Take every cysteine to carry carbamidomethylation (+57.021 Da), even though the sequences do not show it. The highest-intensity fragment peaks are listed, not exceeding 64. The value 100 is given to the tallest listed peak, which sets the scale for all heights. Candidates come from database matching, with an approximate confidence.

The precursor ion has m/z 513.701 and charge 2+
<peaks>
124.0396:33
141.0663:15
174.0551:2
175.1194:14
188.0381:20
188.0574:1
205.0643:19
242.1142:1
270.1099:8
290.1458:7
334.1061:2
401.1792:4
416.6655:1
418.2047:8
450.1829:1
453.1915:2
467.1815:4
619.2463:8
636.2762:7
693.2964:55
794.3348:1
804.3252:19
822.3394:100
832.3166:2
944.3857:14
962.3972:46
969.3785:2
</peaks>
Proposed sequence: GM(+15.99)EGW(+31.99)QDR (confidence 0.90)
Chemical formula: C40H59N13O17S
Calculated monoisotopic mass: 1025.3873 Da
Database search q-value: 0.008
Protein match: Adenylosuccinate synthetase (LOC113507969, A0A7E5X0L8)
Protein's organism: Trichoplusia ni
Ions assigned:
y6	822.3394
y5	693.2964
b2	205.0643
y6-H2O	804.3252
b2-CH4SO	141.0663
y1	175.1194
y3	418.2047
b3-CH4SO	270.1099
y4-NH3	619.2463
y4	636.2762
y2	290.1458
y3-NH3	401.1792
y7	969.3785
b3	334.1061

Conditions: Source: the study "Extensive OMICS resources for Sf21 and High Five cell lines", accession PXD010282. Species listed for the study: Spodoptera frugiperda and Trichoplusia ni. Conditions of this sample: strain: High Five; material: cells; extract: tryptic peptides, high pH reversed-phase prefractionated; method: MaxQuant Andromeda peak list, HCD FTMS. The proteins underwent trypsin digestion. Note that fragments of known charge are reported as if singly charged.